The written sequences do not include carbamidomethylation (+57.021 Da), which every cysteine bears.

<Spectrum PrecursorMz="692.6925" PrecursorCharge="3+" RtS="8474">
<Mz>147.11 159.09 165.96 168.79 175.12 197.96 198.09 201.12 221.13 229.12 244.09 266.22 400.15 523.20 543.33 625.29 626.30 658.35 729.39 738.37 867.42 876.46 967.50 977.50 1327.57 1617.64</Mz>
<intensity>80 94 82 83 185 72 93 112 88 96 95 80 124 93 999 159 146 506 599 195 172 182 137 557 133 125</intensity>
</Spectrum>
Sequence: DSQSLLDQVITFAN[Deamidated]GPLTR
Match probability: 90%
Lower-ranked matches: none
Modifications: deamidation on N14; Calculated mass: 2075.0535 Da; Explained intensity: 65%; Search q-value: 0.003; Protein: DNA polymerase III subunit gamma/tau (dnaX, A0A1Z3N453); Residues: 216-234; Precursor neutral mass: 2075.056 Da
Matched peaks: {"y1": 175.12, "int. SL": 201.12, "int. LD": 229.12, "int. DQ": 244.09, "b4-H2O": 400.15, "y5": 543.33, "y6": 658.35, "y7": 729.39, "y8": 876.46, "y9": 977.50}

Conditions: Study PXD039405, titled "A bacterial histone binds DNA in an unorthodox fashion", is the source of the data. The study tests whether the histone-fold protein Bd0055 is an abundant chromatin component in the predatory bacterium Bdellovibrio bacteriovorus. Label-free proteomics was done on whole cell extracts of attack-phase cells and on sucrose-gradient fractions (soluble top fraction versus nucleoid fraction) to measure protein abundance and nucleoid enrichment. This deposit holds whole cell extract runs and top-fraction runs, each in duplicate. The sample: organism: Bdellovibrio bacteriovorus; material: cells; extract: whole cell extract; method: Q Exactive, HCD, 120 min gradient. Proteolysis was carried out with trypsin. Which fragmentation method? HCD.